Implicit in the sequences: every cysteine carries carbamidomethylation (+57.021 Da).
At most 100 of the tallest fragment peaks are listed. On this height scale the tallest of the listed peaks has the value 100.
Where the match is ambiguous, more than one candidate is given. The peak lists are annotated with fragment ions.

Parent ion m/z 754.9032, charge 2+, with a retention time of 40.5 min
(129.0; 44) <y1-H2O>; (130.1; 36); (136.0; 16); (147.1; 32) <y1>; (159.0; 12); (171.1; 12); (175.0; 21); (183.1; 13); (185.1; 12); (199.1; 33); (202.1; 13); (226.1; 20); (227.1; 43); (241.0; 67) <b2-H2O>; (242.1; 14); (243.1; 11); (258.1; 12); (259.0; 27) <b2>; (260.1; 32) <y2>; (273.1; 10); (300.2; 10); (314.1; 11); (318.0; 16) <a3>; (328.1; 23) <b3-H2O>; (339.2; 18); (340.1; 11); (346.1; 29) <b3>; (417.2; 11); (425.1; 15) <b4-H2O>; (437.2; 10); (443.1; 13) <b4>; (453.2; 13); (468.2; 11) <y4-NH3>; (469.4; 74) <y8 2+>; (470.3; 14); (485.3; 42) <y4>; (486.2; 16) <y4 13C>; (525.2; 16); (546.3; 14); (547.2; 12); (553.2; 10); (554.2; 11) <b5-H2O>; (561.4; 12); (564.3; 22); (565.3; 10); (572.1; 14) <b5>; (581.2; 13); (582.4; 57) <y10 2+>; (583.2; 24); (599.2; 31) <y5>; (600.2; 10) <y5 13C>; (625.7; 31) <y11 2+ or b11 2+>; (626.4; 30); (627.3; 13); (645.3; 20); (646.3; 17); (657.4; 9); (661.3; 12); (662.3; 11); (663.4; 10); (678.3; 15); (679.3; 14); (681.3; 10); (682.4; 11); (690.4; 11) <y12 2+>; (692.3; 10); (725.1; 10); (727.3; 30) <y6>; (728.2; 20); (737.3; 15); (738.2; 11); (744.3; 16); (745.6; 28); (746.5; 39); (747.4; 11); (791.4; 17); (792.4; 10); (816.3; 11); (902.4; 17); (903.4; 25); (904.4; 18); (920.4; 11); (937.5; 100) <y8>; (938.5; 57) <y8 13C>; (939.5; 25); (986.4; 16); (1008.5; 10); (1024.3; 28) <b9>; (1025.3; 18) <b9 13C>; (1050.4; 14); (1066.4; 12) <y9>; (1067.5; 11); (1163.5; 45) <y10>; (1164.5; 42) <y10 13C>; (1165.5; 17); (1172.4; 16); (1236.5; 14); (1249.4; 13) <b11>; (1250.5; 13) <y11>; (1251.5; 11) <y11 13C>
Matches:
1. [Acetyl]-SESPEPIKNPQIK 0.99
Mods: acetylation on the N-terminus
Chemical formula: C66H109N17O23
Calculated mass: 1507.7882 Da
Error: +2.4 ppm
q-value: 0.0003
Precursor neutral mass: 1507.792 Da
Order taken from the database: P6-I7, P10-Q11

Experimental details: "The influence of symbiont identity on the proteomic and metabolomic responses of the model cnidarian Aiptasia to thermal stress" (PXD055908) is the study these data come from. The biological material was derived from Exaiptasia diaphana. Sample conditions: material: host tissue fraction (symbionts removed). Enzyme used for proteolysis: trypsin. MS/MS on Orbitrap Fusion Lumos, fragmentation by HCD. Fragment masses are of low resolution, good to about 0.5 m/z.